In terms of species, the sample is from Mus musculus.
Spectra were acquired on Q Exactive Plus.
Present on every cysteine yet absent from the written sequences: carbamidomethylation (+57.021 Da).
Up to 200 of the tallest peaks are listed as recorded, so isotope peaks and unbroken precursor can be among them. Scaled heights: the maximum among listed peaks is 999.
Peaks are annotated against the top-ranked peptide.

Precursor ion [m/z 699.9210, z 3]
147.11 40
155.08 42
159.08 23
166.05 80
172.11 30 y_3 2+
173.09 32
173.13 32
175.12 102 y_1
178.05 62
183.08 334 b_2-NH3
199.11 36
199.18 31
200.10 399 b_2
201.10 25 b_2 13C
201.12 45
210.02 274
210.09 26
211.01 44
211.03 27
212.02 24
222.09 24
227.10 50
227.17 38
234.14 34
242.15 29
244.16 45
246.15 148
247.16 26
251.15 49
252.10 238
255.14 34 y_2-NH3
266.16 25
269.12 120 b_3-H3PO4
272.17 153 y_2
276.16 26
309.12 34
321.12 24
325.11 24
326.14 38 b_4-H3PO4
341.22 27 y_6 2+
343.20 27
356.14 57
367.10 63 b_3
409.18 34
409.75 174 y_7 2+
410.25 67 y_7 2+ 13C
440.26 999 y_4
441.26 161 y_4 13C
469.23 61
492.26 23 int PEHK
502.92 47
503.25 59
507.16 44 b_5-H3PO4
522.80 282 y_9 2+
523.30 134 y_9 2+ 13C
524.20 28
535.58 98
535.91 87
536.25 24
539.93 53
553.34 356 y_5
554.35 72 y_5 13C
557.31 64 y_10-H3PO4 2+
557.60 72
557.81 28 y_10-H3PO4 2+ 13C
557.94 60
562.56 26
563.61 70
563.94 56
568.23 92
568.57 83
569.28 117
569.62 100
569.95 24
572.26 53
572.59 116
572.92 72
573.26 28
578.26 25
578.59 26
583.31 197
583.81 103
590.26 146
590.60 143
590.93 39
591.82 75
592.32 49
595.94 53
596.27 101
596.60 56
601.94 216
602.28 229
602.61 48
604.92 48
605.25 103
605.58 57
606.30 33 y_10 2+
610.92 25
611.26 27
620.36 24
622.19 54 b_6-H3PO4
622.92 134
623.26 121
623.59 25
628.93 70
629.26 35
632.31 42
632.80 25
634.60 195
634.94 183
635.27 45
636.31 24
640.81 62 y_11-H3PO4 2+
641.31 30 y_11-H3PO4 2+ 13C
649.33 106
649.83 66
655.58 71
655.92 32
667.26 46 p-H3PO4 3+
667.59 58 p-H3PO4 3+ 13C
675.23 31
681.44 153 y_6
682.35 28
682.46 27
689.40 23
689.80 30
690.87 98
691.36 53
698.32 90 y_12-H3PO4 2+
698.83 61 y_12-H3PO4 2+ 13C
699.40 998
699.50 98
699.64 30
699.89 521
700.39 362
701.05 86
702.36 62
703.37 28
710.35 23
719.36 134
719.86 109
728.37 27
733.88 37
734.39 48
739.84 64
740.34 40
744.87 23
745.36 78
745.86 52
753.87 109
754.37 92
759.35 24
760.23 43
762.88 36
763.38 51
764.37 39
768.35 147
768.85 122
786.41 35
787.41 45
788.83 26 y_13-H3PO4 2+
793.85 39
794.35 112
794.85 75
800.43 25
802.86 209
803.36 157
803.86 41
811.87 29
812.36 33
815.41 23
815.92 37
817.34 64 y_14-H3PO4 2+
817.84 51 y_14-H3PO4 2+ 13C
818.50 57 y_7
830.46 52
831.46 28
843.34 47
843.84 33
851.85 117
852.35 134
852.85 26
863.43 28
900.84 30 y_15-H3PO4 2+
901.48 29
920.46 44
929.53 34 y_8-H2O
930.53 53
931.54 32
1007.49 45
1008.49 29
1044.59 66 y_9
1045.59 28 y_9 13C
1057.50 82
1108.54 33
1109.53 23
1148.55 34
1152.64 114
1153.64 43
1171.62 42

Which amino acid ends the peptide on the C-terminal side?
The residue is arginine (R).

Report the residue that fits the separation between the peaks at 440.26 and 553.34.
The difference is 113.08, which corresponds to leucine or isoleucine (L/I), residue mass 113.08.

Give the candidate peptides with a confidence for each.
AQS(ph)GT(ph)DS(ph)S(ph)PEHKIPAPR
Estimated confidence: 99%
Other candidates: n/a

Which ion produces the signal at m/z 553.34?
m/z 553.34 is y_5: the last 5 residues (IPAPR), charge 1+.

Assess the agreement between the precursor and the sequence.
With a calculated m/z of 699.9209, the error comes to +0.2 ppm.

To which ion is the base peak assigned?
For m/z 440.26, the assignment is y_4: the last 4 residues (PAPR), charge 1+.

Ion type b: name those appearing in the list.
b2 and b3.